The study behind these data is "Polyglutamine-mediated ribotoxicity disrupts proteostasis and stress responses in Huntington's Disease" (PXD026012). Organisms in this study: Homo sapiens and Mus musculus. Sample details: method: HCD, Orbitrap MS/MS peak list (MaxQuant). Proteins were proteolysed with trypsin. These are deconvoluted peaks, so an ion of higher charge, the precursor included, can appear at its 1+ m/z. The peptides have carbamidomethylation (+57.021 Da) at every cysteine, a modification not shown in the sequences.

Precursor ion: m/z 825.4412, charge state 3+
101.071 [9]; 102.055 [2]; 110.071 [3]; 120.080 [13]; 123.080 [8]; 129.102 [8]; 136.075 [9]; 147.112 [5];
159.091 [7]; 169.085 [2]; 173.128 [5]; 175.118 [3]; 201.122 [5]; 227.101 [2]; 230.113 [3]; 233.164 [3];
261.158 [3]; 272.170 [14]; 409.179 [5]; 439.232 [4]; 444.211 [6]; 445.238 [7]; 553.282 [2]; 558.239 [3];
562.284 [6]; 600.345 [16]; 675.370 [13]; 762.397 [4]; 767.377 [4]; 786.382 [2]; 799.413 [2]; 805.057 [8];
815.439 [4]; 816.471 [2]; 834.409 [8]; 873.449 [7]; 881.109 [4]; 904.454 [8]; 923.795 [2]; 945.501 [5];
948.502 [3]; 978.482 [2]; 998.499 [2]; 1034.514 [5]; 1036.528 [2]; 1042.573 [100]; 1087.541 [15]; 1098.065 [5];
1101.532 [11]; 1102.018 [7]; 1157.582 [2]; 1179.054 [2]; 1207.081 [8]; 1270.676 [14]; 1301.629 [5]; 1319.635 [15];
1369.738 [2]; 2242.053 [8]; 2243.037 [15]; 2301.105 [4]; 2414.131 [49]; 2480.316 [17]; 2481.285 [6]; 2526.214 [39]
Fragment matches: none made
Assignment: no reliable match